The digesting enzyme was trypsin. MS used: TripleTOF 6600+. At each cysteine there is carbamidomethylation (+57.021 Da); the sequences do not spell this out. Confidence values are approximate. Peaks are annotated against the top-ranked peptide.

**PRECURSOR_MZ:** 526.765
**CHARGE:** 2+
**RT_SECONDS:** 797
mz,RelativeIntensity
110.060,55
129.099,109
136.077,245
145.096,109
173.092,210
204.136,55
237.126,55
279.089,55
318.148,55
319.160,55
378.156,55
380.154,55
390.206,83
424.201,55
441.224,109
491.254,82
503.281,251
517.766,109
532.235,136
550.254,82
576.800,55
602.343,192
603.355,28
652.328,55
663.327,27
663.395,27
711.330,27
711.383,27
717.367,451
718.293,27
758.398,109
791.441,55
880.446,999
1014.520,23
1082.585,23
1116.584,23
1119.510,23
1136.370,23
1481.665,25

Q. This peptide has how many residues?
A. 10 residues in total.

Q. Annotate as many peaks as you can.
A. [(204.14, "y(2) +GK"), (319.16, "y(3) +D"), (503.28, "y(5) +IA"), (602.34, "y(6) +V"), (717.37, "y(7) +D"), (880.45, "y(8) +Y"), (491.25, "y(9)^2+ +T"), (173.09, "b(2) +AT"), (550.25, "b(5) +YDV"), (663.33, "b(6) +I"), (318.15, "b(3)-H2O"), (532.24, "b(5)-H2O"), (145.10, "a(2)"), (517.77, "precursor-H2O^2+"), (136.08, "Imm-Y")]

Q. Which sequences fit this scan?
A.
* ATYDVIADGK - almost certain